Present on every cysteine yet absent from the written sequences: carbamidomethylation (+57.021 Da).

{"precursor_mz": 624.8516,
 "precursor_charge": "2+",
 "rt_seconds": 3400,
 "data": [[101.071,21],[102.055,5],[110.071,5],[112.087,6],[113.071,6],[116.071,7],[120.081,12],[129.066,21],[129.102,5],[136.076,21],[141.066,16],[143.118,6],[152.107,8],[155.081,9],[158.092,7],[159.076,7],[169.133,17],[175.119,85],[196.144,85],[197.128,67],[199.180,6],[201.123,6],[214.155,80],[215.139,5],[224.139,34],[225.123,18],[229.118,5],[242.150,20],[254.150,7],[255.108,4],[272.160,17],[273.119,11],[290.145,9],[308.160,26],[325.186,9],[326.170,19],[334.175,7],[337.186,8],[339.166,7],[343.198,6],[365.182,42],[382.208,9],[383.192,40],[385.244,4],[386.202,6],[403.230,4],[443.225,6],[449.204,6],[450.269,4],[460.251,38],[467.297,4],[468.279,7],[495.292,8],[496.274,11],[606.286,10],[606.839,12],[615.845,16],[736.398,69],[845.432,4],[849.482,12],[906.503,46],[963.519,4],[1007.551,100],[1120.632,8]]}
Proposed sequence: QLTGLIYGLDR, probability 99%
Mass error: +1.0 ppm | Intensity explained: 74% | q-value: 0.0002 | Neutral mass: 1247.689 Da | Residues the ladder does not order: I6-Y7
Matched peaks: 175.119: y1, 290.145: y2, 403.230: y3, 460.251: y4, 736.398: y6, 849.482: y7, 906.503: y8, 1007.551: y9, 1120.632: y10, 242.150: b2, 343.198: b3, 158.092: y1-NH3, 273.119: y2-NH3, 386.202: y3-NH3, 443.225: y4-NH3, 606.286: y5-NH3, 224.139: b2-H2O, 225.123: b2-NH3, 325.186: b3-H2O, 326.170: b3-NH3, 382.208: b4-H2O, 383.192: b4-NH3, 495.292: b5-H2O, 496.274: b5-NH3, 101.071: a1, 214.155: a2, 615.845: prec-H2O++, 141.066: int. TG-H2O, 159.076: int. TG, 197.128: int. LT-H2O, 201.123: int. LD-CO, 215.139: int. LT, 229.118: int. LD, 254.150: int. LTG-H2O, 272.160: int. LTG, 334.175: int. IYG, 385.244: int. LTGL, 449.204: int. YGLD, 112.087: Imm-R-NH3, 136.076: Imm-Y

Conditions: Organism(s): Synechococcus elongatus PCC 7942 = FACHB-805. The sample: strain: PCC 7942; material: isolated thylakoid membranes; genotype: wild type; medium: BG11; treatment: growth light (40 µmol photons m-2 s-1); time: 14 days. The peptides come from proteins digested with trypsin. Instrument of acquisition: Q Exactive.